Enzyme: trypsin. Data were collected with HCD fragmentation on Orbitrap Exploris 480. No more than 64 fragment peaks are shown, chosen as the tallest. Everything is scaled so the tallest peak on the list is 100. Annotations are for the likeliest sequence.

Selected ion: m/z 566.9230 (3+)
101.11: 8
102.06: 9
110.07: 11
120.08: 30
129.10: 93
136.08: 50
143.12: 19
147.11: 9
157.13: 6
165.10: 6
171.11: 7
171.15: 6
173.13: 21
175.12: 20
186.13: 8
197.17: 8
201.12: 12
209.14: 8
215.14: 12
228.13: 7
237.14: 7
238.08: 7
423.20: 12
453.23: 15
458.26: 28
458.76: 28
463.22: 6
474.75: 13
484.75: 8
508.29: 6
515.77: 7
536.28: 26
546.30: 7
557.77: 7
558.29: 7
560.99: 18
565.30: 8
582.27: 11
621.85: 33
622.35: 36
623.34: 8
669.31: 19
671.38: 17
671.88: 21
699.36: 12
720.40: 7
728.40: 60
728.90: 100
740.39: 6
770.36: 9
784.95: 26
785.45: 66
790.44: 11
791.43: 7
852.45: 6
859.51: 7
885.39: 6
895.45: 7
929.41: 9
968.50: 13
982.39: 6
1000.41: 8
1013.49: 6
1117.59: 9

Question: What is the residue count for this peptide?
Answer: Residue count: 14.

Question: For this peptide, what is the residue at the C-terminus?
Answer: R (arginine).

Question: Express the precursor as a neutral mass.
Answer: Computed: 1697.747 Da. Method: (m/z − 1.00728) × 3.

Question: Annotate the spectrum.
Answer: 175.12: y1; 453.23: y3; 582.27: y4; 669.31: y5; 770.36: y6; 885.39: y7; 1000.41: y8; 237.14: b2; 423.20: b4; 536.28: b5; 699.36: b6; 929.41: b8; 982.39: y8-H2O; 209.14: a2; 508.29: a5; 463.22: int GELY; 102.06: imm. E; 110.07: imm. H; 120.08: imm. F; 136.08: imm. Y

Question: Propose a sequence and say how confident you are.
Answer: HVGELYDDTSEFMR
Certainty: firm, 99%
Could also be: nothing close

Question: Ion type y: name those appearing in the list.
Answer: y1, y3, y4, y5, y6, y7 and y8.